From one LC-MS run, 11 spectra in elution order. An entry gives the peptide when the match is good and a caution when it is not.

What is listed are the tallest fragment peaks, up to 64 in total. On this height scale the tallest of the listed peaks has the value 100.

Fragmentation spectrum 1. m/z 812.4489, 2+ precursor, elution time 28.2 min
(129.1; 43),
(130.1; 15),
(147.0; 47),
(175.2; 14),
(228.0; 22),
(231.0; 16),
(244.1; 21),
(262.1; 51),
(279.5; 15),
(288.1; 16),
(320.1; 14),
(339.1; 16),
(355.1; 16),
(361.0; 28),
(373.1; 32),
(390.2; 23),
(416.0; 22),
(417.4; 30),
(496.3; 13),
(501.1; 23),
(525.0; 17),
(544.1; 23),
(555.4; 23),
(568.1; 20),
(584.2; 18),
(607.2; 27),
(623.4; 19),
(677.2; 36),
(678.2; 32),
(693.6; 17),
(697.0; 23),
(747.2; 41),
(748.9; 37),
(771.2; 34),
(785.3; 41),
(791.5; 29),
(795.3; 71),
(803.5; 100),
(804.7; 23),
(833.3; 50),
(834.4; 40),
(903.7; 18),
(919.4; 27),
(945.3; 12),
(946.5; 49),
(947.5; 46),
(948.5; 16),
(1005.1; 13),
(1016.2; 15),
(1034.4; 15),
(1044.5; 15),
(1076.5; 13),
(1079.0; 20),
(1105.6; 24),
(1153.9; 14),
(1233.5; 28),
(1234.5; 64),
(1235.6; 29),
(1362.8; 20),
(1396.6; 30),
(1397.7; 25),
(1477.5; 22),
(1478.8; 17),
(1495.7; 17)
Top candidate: ARHEILLISAEQDK at M+1 (prob. 0.99)
Marked peaks:
129.1	y1-18
147.0	y1
228.0	b2
244.1	y2-18
262.1	y2
390.2	y3
417.4	b7^2
501.1	y4-18
607.2	b5
677.2	y6
833.3	b7
946.5	b8
1233.5	b11

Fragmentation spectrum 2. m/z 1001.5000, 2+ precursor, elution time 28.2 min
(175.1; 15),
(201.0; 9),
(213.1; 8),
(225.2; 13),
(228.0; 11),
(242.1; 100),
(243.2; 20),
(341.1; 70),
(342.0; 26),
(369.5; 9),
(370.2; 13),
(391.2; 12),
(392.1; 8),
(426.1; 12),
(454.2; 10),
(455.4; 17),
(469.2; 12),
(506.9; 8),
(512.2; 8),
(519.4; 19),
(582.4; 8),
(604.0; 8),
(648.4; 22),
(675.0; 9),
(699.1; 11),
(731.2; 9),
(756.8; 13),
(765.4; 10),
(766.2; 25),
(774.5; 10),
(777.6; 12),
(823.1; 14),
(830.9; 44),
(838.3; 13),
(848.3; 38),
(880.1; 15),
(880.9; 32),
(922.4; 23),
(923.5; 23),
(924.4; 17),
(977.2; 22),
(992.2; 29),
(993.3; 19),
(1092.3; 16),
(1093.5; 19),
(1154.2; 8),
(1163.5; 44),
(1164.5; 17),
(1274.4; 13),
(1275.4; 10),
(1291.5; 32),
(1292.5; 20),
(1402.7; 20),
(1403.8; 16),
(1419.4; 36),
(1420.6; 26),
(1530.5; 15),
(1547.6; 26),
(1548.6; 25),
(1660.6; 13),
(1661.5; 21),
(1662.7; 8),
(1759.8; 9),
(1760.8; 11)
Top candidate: IQVLQQQADEAEEKSER at M+1 (prob. 0.99)
Marked peaks:
175.1	y1
225.2	b2-17
242.1	b2
341.1	b3
391.2	y3
426.1	a4
454.2	b4
519.4	y4
582.4	b5
648.4	y5
774.5	y13^2
830.9	y14^2
838.3	b7
848.3	y7
880.9	y15^2
977.2	y8
992.2	p-18^2
1092.3	y9
1163.5	y10
1164.5	y10 M+1
1274.4	y11-17
1275.4	y11-17 M+1
1291.5	y11
1292.5	y11 M+1
1419.4	y12
1420.6	y12 M+1
1530.5	y13-17
1547.6	y13
1548.6	y13 M+1
1660.6	y14
1759.8	y15
1760.8	y15 M+1

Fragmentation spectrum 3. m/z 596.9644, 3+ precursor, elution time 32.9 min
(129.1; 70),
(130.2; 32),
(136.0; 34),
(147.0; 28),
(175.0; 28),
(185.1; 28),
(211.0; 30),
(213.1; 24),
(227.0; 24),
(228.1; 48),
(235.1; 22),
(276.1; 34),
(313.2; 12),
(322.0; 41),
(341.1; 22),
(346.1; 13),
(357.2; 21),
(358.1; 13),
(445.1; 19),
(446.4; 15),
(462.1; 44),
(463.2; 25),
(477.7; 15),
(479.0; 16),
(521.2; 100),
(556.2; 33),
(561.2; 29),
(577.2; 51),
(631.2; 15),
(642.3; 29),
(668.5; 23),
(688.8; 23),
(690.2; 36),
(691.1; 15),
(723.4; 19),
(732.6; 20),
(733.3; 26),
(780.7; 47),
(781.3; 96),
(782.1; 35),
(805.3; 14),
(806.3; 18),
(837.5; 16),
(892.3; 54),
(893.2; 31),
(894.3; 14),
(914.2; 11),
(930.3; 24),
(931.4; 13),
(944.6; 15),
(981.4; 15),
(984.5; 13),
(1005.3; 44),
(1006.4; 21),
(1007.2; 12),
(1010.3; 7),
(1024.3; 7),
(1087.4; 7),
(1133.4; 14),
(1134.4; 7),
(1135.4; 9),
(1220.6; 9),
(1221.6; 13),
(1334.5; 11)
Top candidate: INPENSKLSDLDGETR at M+1 (prob. 0.98)
Marked peaks:
175.0	y1
211.0	b2-17
228.1	b2
276.1	y2
445.1	y4-17
462.1	y4
521.2	y14^3
577.2	y5
690.2	y6
691.1	y6 M+1
723.4	y13-18^2
732.6	y13^2
781.3	y14^2
805.3	y7
892.3	y8
893.2	y8 M+1
1005.3	y9
1006.4	y9 M+1
1133.4	y10
1134.4	y10 M+1
1220.6	y11
1334.5	y12

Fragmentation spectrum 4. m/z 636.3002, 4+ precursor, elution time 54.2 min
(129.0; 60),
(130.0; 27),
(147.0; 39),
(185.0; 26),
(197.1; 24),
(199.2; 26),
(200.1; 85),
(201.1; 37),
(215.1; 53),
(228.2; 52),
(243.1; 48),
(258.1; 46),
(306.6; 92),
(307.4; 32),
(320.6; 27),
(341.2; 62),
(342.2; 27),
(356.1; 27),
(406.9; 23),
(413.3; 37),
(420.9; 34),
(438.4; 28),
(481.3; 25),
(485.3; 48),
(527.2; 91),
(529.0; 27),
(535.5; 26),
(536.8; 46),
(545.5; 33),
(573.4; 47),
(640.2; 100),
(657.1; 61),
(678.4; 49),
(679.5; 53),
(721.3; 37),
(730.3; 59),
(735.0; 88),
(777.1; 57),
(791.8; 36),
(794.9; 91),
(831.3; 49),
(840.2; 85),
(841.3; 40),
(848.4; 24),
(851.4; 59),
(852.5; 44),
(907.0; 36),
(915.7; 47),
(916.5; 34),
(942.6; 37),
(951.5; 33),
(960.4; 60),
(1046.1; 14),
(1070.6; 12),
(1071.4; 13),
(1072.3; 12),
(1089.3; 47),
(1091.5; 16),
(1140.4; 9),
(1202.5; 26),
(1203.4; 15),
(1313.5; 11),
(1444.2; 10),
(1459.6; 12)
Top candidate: M[Oxidation]HQNIAELEEQLEEEEAARQK at M+1 (prob. 0.90)
Marked peaks:
129.0	y1-18
147.0	y1
320.6	b5^2
356.1	b6^2
438.4	y11-18^3 or y11-17^3
527.2	b4
573.4	y5
640.2	b5
730.3	y12^2
791.8	b13^2
794.9	y13^2
831.3	y7
840.2	b7
841.3	b7 M+1
851.4	y14^2
915.7	y15^2
951.5	y16^2
960.4	y8
1071.4	y9-18
1089.3	y9
1202.5	y10
1203.4	y10 M+1
1313.5	y11-17
1459.6	y12

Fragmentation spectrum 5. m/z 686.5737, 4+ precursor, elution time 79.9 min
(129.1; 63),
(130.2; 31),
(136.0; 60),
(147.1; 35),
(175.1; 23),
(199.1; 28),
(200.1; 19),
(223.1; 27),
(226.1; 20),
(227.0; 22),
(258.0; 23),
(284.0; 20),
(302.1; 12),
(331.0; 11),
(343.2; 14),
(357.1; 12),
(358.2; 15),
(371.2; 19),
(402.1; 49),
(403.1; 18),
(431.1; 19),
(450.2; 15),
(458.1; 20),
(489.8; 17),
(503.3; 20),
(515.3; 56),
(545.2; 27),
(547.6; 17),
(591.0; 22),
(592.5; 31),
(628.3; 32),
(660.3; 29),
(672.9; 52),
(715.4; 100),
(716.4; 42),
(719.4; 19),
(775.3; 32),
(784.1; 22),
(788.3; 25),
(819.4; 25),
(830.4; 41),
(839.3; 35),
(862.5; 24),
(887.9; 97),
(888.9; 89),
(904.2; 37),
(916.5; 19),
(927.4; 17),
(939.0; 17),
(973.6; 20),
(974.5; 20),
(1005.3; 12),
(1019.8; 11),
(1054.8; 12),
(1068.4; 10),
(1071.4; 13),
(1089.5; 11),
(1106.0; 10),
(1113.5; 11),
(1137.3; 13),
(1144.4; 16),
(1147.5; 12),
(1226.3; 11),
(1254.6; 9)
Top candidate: QELSFYSIPEFEEWKNNTESHK at M+1 (prob. 0.90)
Marked peaks:
129.1	y1-18
136.0	immonium Y
147.1	y1
258.0	b2
284.0	y2
343.2	a3
358.2	y6^2
371.2	y3 or b3
458.1	b4
592.5	y14^3
715.4	y6
716.4	y6 M+1
775.3	y12^2
839.3	y13^2
887.9	y14^2
1071.4	b17^2
1254.6	y10-18

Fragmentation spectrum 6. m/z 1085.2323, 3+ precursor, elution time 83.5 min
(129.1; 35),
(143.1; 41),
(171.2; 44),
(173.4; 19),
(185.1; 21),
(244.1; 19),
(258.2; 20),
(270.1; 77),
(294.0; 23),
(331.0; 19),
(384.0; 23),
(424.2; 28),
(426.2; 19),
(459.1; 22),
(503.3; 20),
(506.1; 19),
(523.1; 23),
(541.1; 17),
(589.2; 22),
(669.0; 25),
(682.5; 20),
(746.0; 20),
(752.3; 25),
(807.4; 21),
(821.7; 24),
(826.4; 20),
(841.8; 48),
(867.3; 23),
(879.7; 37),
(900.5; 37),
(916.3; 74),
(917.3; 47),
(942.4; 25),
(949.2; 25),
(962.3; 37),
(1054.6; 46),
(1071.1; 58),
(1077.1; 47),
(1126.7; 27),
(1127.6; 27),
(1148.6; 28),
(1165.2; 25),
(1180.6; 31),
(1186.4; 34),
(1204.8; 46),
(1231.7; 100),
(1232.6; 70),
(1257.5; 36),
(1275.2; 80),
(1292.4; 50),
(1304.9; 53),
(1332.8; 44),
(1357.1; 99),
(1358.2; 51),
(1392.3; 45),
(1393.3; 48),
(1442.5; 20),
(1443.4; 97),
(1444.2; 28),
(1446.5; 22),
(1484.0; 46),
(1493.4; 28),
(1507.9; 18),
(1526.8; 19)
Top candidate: GIVVTAYSPLGSPDRPWAKPEDPSLLEETK at M+1 (prob. 0.90)
Marked peaks:
129.1	y1-18
143.1	a2
171.2	b2
185.1	b4^2
270.1	b3
506.1	y4
523.1	b6-18
541.1	b6
821.7	y22^3 or y14^2
916.3	y8
917.3	y8 M+1
962.3	y26^3
1054.6	y18^2
1126.7	y20^2
1127.6	b12-18
1231.7	y22^2
1257.5	y11
1275.2	y23^2
1357.1	y24^2
1392.3	y25^2
1442.5	y26^2

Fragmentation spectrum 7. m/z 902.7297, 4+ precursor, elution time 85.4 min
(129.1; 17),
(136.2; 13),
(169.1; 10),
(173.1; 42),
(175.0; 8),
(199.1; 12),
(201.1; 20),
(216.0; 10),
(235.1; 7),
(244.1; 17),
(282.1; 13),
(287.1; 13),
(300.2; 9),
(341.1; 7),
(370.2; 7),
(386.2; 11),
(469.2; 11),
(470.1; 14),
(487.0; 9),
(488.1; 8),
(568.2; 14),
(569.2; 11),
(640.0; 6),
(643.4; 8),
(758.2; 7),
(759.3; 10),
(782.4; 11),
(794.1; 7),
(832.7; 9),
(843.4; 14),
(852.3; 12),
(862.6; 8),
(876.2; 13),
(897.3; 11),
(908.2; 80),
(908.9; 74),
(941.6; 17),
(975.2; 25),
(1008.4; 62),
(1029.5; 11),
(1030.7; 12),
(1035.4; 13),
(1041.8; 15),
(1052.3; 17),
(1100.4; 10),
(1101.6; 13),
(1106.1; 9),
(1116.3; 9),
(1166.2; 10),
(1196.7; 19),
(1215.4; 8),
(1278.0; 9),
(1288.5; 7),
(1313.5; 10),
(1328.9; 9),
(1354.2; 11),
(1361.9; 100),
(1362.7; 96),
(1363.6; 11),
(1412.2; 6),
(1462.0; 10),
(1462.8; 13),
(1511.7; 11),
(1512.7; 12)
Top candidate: TVTNAVVTVPAYFNDSQRQATKDAGTISGLNVLR at M+1 (prob. 0.70); TVTNAVVTVPAYFNDSQRQATKDAGTISGLN[Deamidated]VLR (prob. 0.10)
Either deamidation, or the instrument picked a heavier isotope.
Marked peaks (best match):
136.2	immonium Y
173.1	a2
175.0	y1
201.1	b2
370.2	y3-17
469.2	b5-18
487.0	y9^2 or b5
568.2	b6-18
852.3	y23^3
876.2	y24^3
908.2	y25^3
941.6	y26^3
975.2	y27^3
1008.4	y19^2
1029.5	y10
1100.4	y11
1278.0	y23^2
1313.5	y24^2
1361.9	y25^2
1462.0	y27^2
1511.7	y28^2

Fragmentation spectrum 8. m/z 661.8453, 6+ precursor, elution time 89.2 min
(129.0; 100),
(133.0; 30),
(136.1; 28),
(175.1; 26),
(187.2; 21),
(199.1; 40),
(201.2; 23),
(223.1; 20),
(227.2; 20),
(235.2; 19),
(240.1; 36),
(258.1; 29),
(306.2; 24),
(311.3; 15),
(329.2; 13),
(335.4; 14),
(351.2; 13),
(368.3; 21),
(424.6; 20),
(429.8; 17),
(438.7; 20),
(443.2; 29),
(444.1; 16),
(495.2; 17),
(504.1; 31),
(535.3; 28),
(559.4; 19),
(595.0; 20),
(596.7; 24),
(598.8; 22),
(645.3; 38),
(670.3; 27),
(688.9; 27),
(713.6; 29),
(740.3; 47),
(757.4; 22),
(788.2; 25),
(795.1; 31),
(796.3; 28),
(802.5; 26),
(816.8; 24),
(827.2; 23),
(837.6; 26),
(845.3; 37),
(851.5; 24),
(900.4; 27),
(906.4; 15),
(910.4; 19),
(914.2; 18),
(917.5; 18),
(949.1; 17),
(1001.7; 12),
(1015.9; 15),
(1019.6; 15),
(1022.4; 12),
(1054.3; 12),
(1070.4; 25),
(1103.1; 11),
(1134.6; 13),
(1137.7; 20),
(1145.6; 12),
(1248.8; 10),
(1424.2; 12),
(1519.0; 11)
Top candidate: QQQEGVSHLISIIKDNHEDIKLIEQGLNDNLHMR at M+1 (prob. 0.85)
Marked peaks:
129.0	b2^2
175.1	y1
240.1	b2-17
306.2	y2
443.2	y3
504.1	b9^2
535.3	y9^2
670.3	y5 or b6
740.3	b7-17
757.4	b7
845.3	y21^3
1019.6	y17^2
1070.4	y27^3
1145.6	y19^2 or y30-18^3

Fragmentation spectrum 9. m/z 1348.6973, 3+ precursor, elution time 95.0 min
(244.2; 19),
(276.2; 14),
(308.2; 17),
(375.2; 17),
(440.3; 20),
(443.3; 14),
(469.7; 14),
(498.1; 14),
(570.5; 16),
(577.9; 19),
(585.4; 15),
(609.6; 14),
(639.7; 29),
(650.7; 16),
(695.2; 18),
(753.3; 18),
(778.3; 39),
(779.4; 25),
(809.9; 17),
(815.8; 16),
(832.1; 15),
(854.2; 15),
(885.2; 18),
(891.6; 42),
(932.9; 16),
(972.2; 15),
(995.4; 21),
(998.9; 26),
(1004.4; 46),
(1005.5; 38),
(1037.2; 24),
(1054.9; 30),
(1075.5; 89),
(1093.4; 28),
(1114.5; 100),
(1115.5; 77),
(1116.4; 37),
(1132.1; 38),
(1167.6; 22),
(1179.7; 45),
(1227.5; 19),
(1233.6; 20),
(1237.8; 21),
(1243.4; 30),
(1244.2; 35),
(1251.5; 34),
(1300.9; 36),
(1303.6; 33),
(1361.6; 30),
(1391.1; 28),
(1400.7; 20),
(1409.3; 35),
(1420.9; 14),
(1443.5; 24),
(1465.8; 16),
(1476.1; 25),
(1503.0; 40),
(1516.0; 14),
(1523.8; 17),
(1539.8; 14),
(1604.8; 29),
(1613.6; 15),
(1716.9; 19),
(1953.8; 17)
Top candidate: HGIRNSLLLAPMPTASTAQILGNNESIEPYTSNIYTR at M+1 (prob. 0.65); HGIRNSLLLAPMPTASTAQILGN[Deamidated]NESIEPYTSNIYTR (prob. 0.20)
Either deamidation, or the instrument picked a heavier isotope.
Marked peaks (best match):
753.3	y6
778.3	b7
779.4	b7 M+1
854.2	y7
891.6	b8
1004.4	b9
1037.2	b20^2
1075.5	b10
1093.4	b21^2
1114.5	y9
1115.5	y9 M+1
1243.4	y10
1300.9	b25^2
1303.6	b12
1361.6	y25-18^2
1400.7	b13 or b27^2
1443.5	y12
1953.8	y36^2 or y17-17

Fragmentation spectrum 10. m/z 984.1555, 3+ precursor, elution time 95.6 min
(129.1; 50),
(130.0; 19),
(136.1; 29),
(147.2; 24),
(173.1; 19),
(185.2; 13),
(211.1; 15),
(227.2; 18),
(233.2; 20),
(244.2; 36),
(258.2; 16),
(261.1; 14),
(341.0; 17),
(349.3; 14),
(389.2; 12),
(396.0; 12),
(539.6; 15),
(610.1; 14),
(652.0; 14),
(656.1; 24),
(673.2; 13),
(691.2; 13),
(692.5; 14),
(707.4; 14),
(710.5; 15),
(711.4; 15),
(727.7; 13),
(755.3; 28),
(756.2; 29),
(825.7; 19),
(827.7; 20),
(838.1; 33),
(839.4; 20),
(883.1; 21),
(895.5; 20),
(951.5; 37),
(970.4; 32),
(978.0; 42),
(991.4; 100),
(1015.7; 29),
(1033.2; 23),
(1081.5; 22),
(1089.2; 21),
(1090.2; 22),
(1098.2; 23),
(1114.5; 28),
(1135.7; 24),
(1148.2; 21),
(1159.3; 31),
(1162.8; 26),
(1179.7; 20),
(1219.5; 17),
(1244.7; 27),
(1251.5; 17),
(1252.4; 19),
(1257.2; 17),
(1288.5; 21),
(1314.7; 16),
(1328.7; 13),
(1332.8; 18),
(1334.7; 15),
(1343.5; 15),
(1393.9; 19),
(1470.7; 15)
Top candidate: FLSNGHVTIPGQLDKDLFQETMEAMK at M+1 (prob. 0.90)
Marked peaks:
129.1	y1-18
147.2	y1
233.2	a2
261.1	b2
349.3	y3
656.1	b6
710.5	y6
755.3	b7
839.4	y7
951.5	b9-18
978.0	p-18^3
991.4	y17^2
1098.2	y19^2
1114.5	y9
1244.7	y22^2
1251.5	b12
1470.7	y12

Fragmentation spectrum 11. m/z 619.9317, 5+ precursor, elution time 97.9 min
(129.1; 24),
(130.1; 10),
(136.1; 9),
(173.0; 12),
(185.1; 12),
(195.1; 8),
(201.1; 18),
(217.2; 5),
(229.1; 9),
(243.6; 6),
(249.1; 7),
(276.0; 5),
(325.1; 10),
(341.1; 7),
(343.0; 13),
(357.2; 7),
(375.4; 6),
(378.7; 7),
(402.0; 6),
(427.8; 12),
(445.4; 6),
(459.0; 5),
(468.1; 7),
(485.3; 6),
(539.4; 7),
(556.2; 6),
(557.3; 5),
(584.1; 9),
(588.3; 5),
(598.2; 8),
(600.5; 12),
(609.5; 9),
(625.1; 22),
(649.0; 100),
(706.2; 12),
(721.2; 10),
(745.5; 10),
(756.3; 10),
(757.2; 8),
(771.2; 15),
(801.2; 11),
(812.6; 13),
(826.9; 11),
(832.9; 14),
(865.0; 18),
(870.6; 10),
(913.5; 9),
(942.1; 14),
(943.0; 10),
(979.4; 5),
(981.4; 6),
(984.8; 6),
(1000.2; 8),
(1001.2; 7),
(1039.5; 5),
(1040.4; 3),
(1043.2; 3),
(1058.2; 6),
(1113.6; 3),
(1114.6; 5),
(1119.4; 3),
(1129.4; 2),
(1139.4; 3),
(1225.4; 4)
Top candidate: DGKPLNMILDDGGDLTNLVHSKYPQLLK at M+1 (prob. 0.90)
Marked peaks:
129.1	y1-18
136.1	immonium Y
173.0	b2
378.7	b7^2
445.4	y7^2
598.2	y5
609.5	y16^3
625.1	b6
721.2	b14^2
756.3	b7
771.2	y13^2
913.5	y16^2
942.1	b18^2 or y17^2

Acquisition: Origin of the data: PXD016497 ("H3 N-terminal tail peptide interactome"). Taxon: Xenopus laevis. Protein cleavage by trypsin. The fragmentation method was HCD, and the measurements were made on Orbitrap Fusion. Fragment masses are of low resolution, good to about 0.5 m/z.